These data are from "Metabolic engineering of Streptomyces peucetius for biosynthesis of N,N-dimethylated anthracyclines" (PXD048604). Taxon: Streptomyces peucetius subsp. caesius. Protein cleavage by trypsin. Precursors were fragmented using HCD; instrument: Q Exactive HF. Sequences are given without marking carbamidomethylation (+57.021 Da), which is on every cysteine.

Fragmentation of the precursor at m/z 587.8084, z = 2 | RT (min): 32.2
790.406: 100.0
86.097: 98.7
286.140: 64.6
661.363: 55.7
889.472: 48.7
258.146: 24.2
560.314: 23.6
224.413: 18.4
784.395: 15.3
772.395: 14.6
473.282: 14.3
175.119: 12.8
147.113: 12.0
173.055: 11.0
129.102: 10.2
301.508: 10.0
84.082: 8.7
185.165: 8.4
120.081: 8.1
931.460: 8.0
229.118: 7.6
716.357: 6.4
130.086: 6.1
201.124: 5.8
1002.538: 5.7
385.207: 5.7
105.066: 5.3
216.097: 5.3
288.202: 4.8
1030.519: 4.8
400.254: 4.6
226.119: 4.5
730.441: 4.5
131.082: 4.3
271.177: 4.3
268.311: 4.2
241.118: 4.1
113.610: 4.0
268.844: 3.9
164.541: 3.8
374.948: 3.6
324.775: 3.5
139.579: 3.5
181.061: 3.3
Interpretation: DGLVETSGQLR (medium) / DGIVETSGQLR (very low)
These differ only by I and L, which have the same mass.
Measured neutral mass: 1173.602 Da
Interpreted peaks for the first candidate: 86.10 [Imm-L/I], 173.06 [b2], 175.12 [y1], 201.12 [internal VE-CO], 229.12 [internal VE], 258.15 [a3], 271.18 [y2-NH3], 286.14 [b3], 288.20 [y2], 385.21 [b4], 473.28 [y4], 560.31 [y5], 661.36 [y6], 772.40 [y7-H2O], 790.41 [y7], 889.47 [y8]